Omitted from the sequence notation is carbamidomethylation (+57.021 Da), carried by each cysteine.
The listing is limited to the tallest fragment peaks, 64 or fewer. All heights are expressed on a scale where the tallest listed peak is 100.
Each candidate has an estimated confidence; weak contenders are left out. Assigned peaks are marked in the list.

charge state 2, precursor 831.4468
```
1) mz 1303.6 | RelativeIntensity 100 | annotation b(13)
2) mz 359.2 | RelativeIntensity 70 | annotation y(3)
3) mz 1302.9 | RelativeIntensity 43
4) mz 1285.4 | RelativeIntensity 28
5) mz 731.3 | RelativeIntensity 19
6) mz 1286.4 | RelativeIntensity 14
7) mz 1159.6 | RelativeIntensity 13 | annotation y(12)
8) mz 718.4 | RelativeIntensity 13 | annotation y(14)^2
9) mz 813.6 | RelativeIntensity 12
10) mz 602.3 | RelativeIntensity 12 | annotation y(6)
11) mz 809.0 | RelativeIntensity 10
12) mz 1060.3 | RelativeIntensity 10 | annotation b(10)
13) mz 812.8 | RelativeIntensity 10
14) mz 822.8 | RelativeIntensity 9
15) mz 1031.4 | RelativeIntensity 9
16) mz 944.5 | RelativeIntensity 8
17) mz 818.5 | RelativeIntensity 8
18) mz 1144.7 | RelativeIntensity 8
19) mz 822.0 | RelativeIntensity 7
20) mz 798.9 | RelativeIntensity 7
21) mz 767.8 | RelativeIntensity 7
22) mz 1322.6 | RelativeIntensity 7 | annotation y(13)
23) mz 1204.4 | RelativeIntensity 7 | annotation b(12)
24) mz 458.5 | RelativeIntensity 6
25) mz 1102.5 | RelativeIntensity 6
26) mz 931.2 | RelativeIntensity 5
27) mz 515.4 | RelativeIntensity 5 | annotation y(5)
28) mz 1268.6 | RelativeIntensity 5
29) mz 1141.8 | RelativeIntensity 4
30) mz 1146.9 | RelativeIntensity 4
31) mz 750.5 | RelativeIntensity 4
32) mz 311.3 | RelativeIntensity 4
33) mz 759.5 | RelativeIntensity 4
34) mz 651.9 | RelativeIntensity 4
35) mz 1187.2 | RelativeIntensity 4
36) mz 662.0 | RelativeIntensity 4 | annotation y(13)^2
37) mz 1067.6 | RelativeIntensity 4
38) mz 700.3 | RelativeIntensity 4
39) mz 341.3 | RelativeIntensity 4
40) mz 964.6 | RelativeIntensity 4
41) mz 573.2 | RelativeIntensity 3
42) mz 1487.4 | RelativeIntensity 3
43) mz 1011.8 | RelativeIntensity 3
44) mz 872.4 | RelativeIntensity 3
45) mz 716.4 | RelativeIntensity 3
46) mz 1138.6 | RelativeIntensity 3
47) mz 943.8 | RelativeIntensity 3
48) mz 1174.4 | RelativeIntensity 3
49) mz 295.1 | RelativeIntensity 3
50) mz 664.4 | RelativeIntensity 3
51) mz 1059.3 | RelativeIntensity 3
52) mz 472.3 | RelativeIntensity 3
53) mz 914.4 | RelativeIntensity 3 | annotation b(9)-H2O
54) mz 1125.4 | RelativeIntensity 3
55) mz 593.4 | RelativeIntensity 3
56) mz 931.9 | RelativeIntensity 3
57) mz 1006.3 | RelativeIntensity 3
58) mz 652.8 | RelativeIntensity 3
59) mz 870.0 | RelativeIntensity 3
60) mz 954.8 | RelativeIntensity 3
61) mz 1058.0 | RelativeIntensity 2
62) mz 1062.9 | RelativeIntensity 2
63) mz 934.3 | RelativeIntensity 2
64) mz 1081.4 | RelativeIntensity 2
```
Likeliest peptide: (+26)-SLIYAASSLQSGVPSR
Estimated probability: 90%
Close rivals: none found
Calculated monoisotopic mass: 1660.8784 Da
Precursor error: +0.4 ppm
Share of listed intensity explained: 42%
Cleavages seen: 7 of 15
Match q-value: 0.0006
Organism: Homo sapiens
Order taken from the database: S1-L2, A5-Q10, P14-R16

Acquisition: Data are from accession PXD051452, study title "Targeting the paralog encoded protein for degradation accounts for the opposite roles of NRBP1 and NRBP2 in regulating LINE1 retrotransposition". The sample material stems from Homo sapiens. Sample conditions: strain: MCF-7; material: cells; extract: immunoprecipitate, in-gel trypsin digest. Protein digestion was performed with trypsin. Low-resolution MS/MS; allow 0.5 m/z on fragment masses.